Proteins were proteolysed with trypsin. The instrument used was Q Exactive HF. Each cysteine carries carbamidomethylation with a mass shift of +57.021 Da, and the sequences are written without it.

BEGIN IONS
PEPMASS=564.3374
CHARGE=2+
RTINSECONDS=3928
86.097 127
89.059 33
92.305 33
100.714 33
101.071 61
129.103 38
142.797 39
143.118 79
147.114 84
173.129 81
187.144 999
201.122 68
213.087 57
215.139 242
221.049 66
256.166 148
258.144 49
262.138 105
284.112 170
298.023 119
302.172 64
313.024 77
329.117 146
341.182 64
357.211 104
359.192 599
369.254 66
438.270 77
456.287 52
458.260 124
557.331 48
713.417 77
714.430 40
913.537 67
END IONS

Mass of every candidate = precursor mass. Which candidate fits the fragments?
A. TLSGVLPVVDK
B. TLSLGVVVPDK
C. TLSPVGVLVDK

TLSLGVVVPDK, listed as B. Matched b and y ion counts: 8 for A, 10 for B and 5 for C.

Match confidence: near certain
Peak labels:
- 187.144: a2
- 359.192: y3
- 215.139: b2
- 256.166: int GVV
- 86.097: imm(L/I)
- 458.260: y4
- 262.138: y2
- 357.211: y7^2+
- 147.114: y1
- 173.129: int LS-CO
- 713.417: y7
- 201.122: int LS
- 913.537: y9
- 341.182: y3-H2O
- 302.172: b3
- 213.087: int PD
- 258.144: int SLG
- 557.331: y5
- 129.103: y1-H2O